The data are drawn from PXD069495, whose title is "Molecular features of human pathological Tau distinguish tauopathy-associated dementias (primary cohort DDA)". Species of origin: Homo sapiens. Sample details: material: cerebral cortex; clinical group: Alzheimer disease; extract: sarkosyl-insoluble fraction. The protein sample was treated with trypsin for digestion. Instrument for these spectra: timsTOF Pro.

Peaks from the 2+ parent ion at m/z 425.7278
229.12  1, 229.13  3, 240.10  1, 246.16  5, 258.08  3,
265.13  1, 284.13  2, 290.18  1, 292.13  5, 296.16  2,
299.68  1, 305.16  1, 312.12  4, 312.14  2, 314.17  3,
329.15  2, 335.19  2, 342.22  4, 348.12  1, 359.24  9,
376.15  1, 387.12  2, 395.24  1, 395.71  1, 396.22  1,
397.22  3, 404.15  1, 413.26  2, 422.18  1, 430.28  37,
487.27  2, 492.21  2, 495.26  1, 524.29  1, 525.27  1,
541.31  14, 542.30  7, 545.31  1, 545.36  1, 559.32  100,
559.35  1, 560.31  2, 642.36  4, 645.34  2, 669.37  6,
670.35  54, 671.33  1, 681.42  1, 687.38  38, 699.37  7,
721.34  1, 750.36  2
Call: YQEALAR
P(correct): 99%
Chemical formula: C37H59N11O12
Calculated mass: 849.4345 Da
Error: +7.7 ppm
Bonds covered: 5 of 6
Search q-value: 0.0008
Source protein: Glial fibrillary acidic protein (GFAP, P14136)
Protein positions: 324-330
Precursor neutral mass: 849.441 Da
Peptide ends: one end was not made by the enzyme
Peak labels: {"y5": 559.32, "y6-NH3": 670.35, "y6": 687.38, "y4": 430.28, "y5-H2O": 541.31, "y3": 359.24, "y5-NH3": 542.30, "y6-H2O": 669.37, "b2": 292.13, "y2": 246.16, "y3-NH3": 342.22, "y2-NH3": 229.13, "EAL internal": 314.17, "y6-H2O++": 335.19, "QEA internal": 329.15, "EAL-H2O internal": 296.16, "y4-NH3": 413.26, "b4": 492.21, "b3-NH3": 404.15}